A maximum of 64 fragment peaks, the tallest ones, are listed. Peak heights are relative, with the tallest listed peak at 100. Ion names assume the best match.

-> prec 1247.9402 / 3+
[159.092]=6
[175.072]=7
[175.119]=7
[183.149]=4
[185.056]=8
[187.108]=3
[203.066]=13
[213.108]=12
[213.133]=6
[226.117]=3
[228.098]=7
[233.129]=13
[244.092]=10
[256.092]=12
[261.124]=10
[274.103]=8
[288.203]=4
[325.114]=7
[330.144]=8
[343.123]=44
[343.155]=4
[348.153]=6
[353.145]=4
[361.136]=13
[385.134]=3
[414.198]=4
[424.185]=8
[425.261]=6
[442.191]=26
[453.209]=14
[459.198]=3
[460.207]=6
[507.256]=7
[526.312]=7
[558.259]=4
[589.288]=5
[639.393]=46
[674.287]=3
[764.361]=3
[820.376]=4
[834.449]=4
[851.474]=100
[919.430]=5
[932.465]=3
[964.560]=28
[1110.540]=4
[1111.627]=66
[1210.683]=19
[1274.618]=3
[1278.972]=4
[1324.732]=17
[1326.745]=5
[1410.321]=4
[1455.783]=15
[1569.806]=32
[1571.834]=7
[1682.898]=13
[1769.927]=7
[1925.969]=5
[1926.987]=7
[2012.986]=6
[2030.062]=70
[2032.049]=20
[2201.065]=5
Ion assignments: 175.119 y1 +R, 288.203 y2 +L, 425.261 y3 +H, 213.133 y3^2+, 526.312 y4 +T, 639.393 y5 +I, 851.474 y7 +PD, 964.560 y8 +L, 1111.627 y9 +F, 1210.683 y10 +V, 1324.732 y11 +N, 1455.783 y12 +M, 1569.806 y13 +N, 1682.898 y14 +I, 1769.927 y15 +S, 2030.062 y17 +PY, 203.066 b2 +DS, 274.103 b3 +A, 361.136 b4 +S, 460.207 b5 +V, 674.287 b7 +VD, 834.449 y7-NH3, 185.056 b2-H2O, 256.092 b3-H2O, 343.123 b4-H2O, 442.191 b5-H2O, 175.072 a2, 187.108 SV internal, 233.129 PY-CO internal, 244.092 DQ internal, 261.124 PY internal, 330.144 PYS-H2O internal, 348.153 PYS internal
Match: DSASVVDQFFTDTEGLPYSINMNVFLPDITHLR
Match confidence: 99%
Other possibilities: none
Modifications: none | Elemental formula: C168H253N41O54S | Precursor mass error: -1.2 ppm | Share of listed intensity explained: 78% | Bond coverage: 20 of 32 | Source protein: Krueppel-like factor 5 (KLF5, Q13887) | Residues: 115-147 | Organism: Homo sapiens | Precursor neutral mass: 3740.799 Da | Order not shown by the fragments: D1-S2, V6-D7, Q8-L16, P17-Y18, P27-D28

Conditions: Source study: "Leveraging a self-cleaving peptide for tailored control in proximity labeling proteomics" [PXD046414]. Species: Homo sapiens. The sample: material: cells; extract: streptavidin pull-down of biotinylated proteins. The proteins underwent trypsin digestion. Analysis was carried out on Q Exactive HF. Fragment m/z values are singly charged equivalents where a charge could be assigned, and as recorded otherwise.